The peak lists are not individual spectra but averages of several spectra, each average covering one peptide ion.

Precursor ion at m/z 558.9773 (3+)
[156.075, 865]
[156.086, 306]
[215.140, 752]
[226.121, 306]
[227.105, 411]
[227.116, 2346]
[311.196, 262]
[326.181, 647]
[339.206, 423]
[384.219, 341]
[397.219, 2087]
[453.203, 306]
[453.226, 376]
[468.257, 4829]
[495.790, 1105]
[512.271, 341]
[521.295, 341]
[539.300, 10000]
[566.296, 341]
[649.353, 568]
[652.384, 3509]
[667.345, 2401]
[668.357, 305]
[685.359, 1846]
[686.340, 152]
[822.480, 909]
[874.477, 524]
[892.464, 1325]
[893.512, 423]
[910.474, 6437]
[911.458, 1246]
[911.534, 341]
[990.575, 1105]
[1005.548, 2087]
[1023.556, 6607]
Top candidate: LTGGGPTTPAGLIAAAVAH (0.99)
Modified residues: none
Elemental formula: C74H123N21O23
Explained intensity: 90%
Bond coverage: 12 of 18
Organism: Zea mays
Residues the ladder does not order: L1-T2, G3-T8
Labelled peaks:
156.075  y1
227.116  y2
326.181  y3
397.219  y4
468.257  y5
539.300  y6
652.384  y7
822.480  y9
893.512  y10
990.575  y11
495.790  y11²⁺
215.140  b2
685.359  b8
910.474  b11
1023.556  b12
566.296  b7-H2O
667.345  b8-H2O
892.464  b11-H2O
1005.548  b12-H2O
226.121  int(PAG)
339.206  int(PAGL)
668.357  b8-H2O M+1

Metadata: The sample was obtained from Zea mays. The fragments were produced by CID.